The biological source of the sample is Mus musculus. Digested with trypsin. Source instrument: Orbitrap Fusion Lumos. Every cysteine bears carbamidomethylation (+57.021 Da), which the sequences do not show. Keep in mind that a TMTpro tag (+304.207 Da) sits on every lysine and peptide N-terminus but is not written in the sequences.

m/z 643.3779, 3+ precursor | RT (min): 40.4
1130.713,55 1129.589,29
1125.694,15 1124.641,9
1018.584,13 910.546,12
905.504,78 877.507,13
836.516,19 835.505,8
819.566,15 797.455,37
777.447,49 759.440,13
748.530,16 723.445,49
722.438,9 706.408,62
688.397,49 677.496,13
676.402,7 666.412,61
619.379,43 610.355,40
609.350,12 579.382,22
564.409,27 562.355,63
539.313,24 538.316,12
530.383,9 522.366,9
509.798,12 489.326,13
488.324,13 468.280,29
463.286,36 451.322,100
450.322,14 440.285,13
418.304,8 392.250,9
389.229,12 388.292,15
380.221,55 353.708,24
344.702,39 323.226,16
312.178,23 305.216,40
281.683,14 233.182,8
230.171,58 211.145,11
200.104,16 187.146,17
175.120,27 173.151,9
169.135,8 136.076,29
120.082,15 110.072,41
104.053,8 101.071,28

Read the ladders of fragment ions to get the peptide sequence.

The precursor ion at m/z 643.3779 carries charge 3+, so its neutral mass is 1927.112 Da.

Here is the y series, read from the C-terminus and starting from water plus a proton (19.018):
y1 451.322: +432.304 = K(+304.21)
y2 579.382: +128.060 = Q
y3 666.412: +87.030 = S
y4 797.455: +131.043 = M
y5 910.546: +113.091 = L/I
End of the y ladder to MH+: 1017.57 = an unresolved gap

b-ion ladder, read starting at the N-terminus, from a single proton (1.007):
b1 392.250: +391.243 = S with the terminal +304.21
b2 463.286: +71.036 = A
b3 562.355: +99.069 = V
b4 619.379: +57.024 = G
b5 706.408: +87.029 = S
b6 777.447: +71.039 = A
b7 905.504: +128.057 = Q
b8 1018.584: +113.080 = L/I

The peptide SAVGSAQLLMSQK is the match, with a theoretical mass of 1927.106 Da. The ladders do not distinguish L from I.

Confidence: 99%
Annotated peaks:
- 101.071: imm Q
- 104.053: imm M
- 200.104: internal-AQ
- 281.683: y2-NH3 2+
- 305.216: cleaved tag
- 392.250: b1
- 451.322: y1
- 463.286: b2
- 562.355: b3
- 579.382: y2
- 619.379: b4
- 666.412: y3
- 688.397: b5-H2O
- 706.408: b5
- 759.440: b6-H2O
- 777.447: b6
- 797.455: y4
- 877.507: a7
- 905.504: b7
- 910.546: y5
- 1018.584: b8